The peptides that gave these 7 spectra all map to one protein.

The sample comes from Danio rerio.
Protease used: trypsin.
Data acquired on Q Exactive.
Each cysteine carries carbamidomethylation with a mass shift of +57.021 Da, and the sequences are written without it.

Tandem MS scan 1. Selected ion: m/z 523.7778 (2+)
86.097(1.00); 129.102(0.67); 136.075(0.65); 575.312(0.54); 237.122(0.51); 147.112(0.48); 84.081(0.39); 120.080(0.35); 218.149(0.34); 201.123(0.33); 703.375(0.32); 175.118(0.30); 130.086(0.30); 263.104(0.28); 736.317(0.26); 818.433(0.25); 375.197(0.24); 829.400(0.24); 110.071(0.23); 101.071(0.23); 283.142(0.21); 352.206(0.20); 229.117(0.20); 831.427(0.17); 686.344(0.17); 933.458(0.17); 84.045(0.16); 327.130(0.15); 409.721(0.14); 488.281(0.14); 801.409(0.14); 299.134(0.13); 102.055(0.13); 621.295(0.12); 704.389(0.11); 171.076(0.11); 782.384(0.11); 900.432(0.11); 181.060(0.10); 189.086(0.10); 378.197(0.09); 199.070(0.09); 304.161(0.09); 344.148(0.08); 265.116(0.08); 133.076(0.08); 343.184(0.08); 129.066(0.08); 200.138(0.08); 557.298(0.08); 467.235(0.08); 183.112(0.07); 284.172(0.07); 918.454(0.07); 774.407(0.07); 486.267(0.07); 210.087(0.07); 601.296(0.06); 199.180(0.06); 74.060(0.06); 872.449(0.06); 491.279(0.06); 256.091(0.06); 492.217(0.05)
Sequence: LDDLRSEAK - 0.99
Peaks accounted for: 84.045 -> E-H2O immonium | 84.081 -> K-NH3 immonium | 86.097 -> L/I immonium | 102.055 -> E immonium | 129.102 -> y1-H2O | 130.086 -> y1-NH3 | 147.112 -> y1 | 200.138 -> y2-H2O | 201.123 -> a2 | 218.149 -> y2 | 229.117 -> b2 | 344.148 -> b3 | 352.206 -> y6++ | 409.721 -> y7++ | 467.235 -> y8++ | 486.267 -> int(LRSE) | 801.409 -> y7-NH3 | 818.433 -> y7 | 829.400 -> b7 | 872.449 -> a8 | 900.432 -> b8 | 933.458 -> y8

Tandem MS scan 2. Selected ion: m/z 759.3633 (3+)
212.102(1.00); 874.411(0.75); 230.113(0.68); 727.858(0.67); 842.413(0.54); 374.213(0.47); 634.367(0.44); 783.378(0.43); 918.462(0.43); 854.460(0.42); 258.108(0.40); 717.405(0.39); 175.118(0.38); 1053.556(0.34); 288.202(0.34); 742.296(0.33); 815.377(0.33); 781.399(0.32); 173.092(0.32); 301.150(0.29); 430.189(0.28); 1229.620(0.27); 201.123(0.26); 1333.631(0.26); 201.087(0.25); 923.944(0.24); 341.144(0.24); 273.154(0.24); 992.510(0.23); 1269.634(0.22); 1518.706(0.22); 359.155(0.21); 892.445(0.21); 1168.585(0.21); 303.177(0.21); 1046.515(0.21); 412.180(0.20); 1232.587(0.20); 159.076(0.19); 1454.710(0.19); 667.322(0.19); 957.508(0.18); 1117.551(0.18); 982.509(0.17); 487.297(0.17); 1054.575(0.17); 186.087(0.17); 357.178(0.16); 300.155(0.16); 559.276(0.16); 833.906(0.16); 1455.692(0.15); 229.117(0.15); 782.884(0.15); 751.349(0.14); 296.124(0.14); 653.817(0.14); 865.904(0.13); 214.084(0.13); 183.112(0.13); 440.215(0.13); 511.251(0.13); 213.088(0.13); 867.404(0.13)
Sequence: ATGAEVTQGQTDAQHM(ox)FLAQR - 0.99
Peaks accounted for: 159.076 -> int(TG) | 173.092 -> b2 | 175.118 -> y1 | 183.112 -> int(VT-H2O) | 186.087 -> int(QG) | 201.087 -> int(AE) | 201.123 -> int(VT) | 212.102 -> b3-H2O | 229.117 -> int(EV) | 230.113 -> b3 | 258.108 -> int(GAE) | 273.154 -> a4 | 300.155 -> int(AEV) | 301.150 -> b4 | 303.177 -> y2 | 357.178 -> int(GAEV) | 359.155 -> int(TGAE) | 374.213 -> y3 | 412.180 -> b5-H2O | 430.189 -> b5 | 487.297 -> y4 | 511.251 -> b6-H2O | 559.276 -> y9++ | 634.367 -> y5 | 667.322 -> y11++ | 717.405 -> y6-CH4SO | 751.349 -> y13-NH3++ | 781.399 -> y6 | 842.413 -> y15-CH4SO++ | 854.460 -> y7-CH4SO | 865.904 -> y15-NH3++ | 874.411 -> y15++ | 918.462 -> y7 | 923.944 -> y16++ | 1046.515 -> y8 | 1053.556 -> y9-CH4SO | 1117.551 -> y9 | 1168.585 -> y10-CH4SO | 1232.587 -> y10 | 1269.634 -> y11-CH4SO | 1333.631 -> y11 | 1454.710 -> y13-CH4SO | 1518.706 -> y13

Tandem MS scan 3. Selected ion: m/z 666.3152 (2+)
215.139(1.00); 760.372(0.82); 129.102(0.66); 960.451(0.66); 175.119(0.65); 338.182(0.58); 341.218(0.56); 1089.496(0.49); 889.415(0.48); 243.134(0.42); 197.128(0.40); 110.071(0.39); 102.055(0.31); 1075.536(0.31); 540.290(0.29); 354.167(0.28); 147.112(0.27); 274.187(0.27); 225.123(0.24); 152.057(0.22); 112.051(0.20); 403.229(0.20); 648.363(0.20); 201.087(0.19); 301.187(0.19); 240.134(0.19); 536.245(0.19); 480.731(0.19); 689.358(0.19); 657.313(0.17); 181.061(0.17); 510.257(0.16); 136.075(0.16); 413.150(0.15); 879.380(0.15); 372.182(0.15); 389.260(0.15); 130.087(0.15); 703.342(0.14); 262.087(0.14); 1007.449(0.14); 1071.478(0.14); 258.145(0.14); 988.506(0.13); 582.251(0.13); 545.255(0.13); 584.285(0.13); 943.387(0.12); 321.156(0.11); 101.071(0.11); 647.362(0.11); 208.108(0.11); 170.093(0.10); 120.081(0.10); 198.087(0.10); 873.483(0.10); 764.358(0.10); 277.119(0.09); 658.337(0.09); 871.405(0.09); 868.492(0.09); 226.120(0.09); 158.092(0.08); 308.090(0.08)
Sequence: ELEAEGYHEVR - 0.99
Peaks accounted for: 102.055 -> a1 | 110.071 -> H immonium | 136.075 -> Y immonium | 158.092 -> y1-NH3 | 175.119 -> y1 | 201.087 -> int(EA) | 215.139 -> a2 | 225.123 -> b2-H2O | 243.134 -> b2 | 274.187 -> y2 | 354.167 -> b3-H2O | 403.229 -> y3 | 480.731 -> y8++ | 536.245 -> y9-H2O++ | 540.290 -> y4 | 545.255 -> y9++ | 657.313 -> p-H2O++ | 760.372 -> y6 | 871.405 -> y7-H2O | 889.415 -> y7 | 960.451 -> y8 | 1071.478 -> y9-H2O | 1089.496 -> y9

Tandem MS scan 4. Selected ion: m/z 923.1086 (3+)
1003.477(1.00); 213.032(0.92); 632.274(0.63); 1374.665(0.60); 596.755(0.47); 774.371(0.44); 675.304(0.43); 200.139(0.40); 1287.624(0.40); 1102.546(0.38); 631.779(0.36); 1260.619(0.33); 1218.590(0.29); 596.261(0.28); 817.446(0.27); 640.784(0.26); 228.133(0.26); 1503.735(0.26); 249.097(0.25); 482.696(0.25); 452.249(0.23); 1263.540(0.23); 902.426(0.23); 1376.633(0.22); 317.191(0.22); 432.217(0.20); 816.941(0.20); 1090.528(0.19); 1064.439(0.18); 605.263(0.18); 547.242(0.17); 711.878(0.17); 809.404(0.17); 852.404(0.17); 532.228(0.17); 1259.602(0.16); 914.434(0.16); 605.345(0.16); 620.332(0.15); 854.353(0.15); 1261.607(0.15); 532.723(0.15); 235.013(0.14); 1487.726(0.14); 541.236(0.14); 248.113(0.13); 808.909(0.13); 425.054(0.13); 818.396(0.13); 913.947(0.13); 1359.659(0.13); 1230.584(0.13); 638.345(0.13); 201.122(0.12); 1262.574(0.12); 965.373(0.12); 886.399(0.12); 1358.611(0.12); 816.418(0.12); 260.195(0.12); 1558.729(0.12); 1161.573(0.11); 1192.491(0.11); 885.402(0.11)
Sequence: QHTAYEHDVQALSGQVTQVQDDAAR - 0.99
Peaks accounted for: 200.139 -> int(VQ-CO) | 201.122 -> int(LS) | 228.133 -> int(VQ) | 248.113 -> b2-H2O | 249.097 -> b2-NH3 | 317.191 -> y3 | 432.217 -> y4 | 482.696 -> b8-H2O++ | 532.228 -> b9-H2O++ | 532.723 -> b9-NH3++ | 541.236 -> b9++ | 547.242 -> y5 | 596.261 -> b10-H2O++ | 596.755 -> b10-NH3++ | 605.263 -> b10++ | 631.779 -> b11-H2O++ | 632.274 -> b11-NH3++ | 640.784 -> b11++ | 675.304 -> y6 | 774.371 -> y7 | 885.402 -> y8-NH3 | 886.399 -> y8-NH3 13C | 902.426 -> y8 | 965.373 -> b8-NH3 | 1003.477 -> y9 | 1064.439 -> b9-NH3 | 1102.546 -> y10 | 1192.491 -> b10-NH3 | 1230.584 -> y11 | 1263.540 -> b11-NH3 | 1287.624 -> y12 | 1374.665 -> y13 | 1376.633 -> b12-NH3 | 1487.726 -> y14

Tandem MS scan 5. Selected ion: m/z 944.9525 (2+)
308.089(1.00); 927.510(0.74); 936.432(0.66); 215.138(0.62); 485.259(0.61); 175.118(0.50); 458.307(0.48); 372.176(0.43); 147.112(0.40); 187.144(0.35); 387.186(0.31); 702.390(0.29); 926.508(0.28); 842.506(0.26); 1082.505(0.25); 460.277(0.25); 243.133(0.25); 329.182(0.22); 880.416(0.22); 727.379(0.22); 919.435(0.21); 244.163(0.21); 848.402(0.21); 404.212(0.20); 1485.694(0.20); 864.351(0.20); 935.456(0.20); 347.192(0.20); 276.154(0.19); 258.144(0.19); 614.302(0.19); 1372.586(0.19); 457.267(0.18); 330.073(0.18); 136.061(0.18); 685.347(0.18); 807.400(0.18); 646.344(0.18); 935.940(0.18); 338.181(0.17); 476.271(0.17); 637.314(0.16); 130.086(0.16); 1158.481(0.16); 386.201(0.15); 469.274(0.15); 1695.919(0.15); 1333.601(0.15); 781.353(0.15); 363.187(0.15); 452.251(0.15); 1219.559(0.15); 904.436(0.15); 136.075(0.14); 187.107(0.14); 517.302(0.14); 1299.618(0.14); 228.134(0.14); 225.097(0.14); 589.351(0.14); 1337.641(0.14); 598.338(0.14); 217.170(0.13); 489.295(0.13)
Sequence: TLINNNHYASDEIQEK - 0.99
Peaks accounted for: 130.086 -> y1-NH3 | 136.075 -> Y immonium | 147.112 -> y1 | 187.144 -> a2 | 215.138 -> b2 | 258.144 -> y2-H2O | 276.154 -> y2 | 386.201 -> y3-H2O | 387.186 -> y3-NH3 | 404.212 -> y3 | 517.302 -> y4 | 646.344 -> y5 | 781.353 -> y13++ | 807.400 -> b7 | 848.402 -> y7 | 919.435 -> y8 | 935.940 -> p-H2O++ | 936.432 -> p-NH3++ | 1082.505 -> y9 | 1219.559 -> y10 | 1333.601 -> y11 | 1372.586 -> b12 | 1485.694 -> b13

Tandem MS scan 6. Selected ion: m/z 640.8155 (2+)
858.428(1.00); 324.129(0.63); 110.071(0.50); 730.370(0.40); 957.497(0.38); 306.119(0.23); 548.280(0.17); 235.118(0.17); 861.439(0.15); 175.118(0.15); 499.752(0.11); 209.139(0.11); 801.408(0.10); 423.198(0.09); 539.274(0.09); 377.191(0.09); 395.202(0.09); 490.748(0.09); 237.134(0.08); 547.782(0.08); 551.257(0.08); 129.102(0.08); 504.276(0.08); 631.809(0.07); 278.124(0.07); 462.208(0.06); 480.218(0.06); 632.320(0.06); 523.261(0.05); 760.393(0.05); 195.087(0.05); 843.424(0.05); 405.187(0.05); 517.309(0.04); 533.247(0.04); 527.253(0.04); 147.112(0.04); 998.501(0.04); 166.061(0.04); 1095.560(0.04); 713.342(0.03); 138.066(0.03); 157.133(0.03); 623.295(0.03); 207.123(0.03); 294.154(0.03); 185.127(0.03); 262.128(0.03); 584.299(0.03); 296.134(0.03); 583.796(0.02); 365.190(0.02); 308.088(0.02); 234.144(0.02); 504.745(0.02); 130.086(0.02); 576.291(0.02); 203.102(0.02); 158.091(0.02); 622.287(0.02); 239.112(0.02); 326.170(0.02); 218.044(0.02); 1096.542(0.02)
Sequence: EGHVGAPEVTER - 0.99
Peaks accounted for: 110.071 -> H immonium | 158.091 -> y1-NH3 | 175.118 -> y1 | 195.087 -> int(GH) | 209.139 -> int(HV-CO) | 237.134 -> int(HV) | 294.154 -> int(GHV) | 296.134 -> a3 | 306.119 -> b3-H2O | 324.129 -> b3 | 326.170 -> int(PEV) | 365.190 -> int(HVGA) | 395.202 -> a4 | 405.187 -> b4-H2O | 423.198 -> b4 | 462.208 -> b5-H2O | 480.218 -> b5 | 504.276 -> y4 | 523.261 -> a6 | 533.247 -> b6-H2O | 539.274 -> y10-NH3++ | 547.782 -> y10++ | 551.257 -> b6 | 576.291 -> y11++ | 631.809 -> p-H2O++ | 713.342 -> y6-NH3 | 730.370 -> y6 | 801.408 -> y7 | 858.428 -> y8 | 957.497 -> y9
Probably mixed in: IAPHTQDLQTR/2 at m/z 640.34, with 185.127 -> b2 | 517.309 -> y4 | 760.393 -> y6 | 861.439 -> y7 | 998.501 -> y8

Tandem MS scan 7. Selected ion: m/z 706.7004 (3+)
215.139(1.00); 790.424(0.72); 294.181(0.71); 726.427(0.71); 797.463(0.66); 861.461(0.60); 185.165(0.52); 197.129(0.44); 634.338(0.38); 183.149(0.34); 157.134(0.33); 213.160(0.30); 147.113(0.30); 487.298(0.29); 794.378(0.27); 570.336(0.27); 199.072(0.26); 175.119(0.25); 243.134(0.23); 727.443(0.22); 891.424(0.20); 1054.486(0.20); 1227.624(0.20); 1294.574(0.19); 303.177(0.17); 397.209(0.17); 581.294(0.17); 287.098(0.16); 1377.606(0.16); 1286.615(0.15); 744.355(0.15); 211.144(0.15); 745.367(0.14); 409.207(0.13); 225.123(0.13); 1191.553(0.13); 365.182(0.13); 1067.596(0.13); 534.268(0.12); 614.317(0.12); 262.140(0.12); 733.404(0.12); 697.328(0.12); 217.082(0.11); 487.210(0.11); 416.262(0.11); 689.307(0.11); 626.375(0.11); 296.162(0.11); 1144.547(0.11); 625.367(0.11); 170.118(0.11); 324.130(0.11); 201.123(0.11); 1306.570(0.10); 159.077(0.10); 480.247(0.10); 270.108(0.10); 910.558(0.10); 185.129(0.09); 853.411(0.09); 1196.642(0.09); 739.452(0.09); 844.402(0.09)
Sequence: VIESTQSLGNDLAGVM(ox)ALQR - 0.99
Peaks accounted for: 175.119 -> y1 | 185.165 -> a2 | 213.160 -> b2 | 287.098 -> int(GND) | 303.177 -> y2 | 416.262 -> y3 | 487.298 -> y4 | 570.336 -> y5-CH4SO | 634.338 -> y5 | 726.427 -> y7-CH4SO | 733.404 -> y6 | 745.367 -> b7 | 790.424 -> y7 | 797.463 -> y8-CH4SO | 861.461 -> y8 | 1144.547 -> b11 | 1196.642 -> y12-CH4SO
Probably mixed in: EIASEPIADHYFYTADFK/3 at m/z 706.33, with 147.113 -> y1 | 243.134 -> b2 | 294.181 -> y2 | 409.207 -> y3 | 480.247 -> y4 | 581.294 -> y5 | 744.355 -> y6 | 891.424 -> y7 | 1054.486 -> y8 | 1191.553 -> y9 | 1306.570 -> y10 | 1377.606 -> y11

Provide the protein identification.
Spectrin beta chain (sptbn2, A0AB32TRJ9).